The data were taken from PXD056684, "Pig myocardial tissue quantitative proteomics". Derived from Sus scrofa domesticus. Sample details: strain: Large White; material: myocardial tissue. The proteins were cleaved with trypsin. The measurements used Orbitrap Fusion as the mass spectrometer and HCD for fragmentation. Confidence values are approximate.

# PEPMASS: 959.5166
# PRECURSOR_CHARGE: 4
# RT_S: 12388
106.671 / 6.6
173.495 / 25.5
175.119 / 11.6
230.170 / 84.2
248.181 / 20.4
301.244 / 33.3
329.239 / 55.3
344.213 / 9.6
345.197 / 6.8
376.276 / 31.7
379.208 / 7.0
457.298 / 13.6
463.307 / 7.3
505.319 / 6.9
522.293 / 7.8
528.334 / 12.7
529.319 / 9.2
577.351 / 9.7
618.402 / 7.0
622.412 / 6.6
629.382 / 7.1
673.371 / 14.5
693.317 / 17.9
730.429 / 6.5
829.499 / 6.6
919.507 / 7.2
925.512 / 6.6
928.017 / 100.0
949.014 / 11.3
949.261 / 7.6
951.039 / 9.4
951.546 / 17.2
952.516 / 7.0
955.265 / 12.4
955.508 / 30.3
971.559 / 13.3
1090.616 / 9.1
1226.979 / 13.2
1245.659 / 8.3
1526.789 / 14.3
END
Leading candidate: (+229.16)-GIEILTDMSRPVELSDRDTLLNSATTSLNSK(+229.16) (weak)
Observed mass: 3834.037 Da
Identified fragments: 230.17 tag ion, 376.28 y1, 955.51 y24³⁺, 673.37 b10²⁺, 971.56 b7, 955.27 prec-NH3⁴⁺, 577.35 y3, 529.32 b3, 1245.66 y21²⁺, 463.31 y2, 925.51 y15²⁺
Likely interfering peptide: (+229.16)-NLATTVTEEILEK(+229.16) (2+), giving 457.30 b2, 505.32 y2, 528.33 b3, 618.40 y3, 629.38 b4, 730.43 b5, 829.50 b6, 1090.62 y7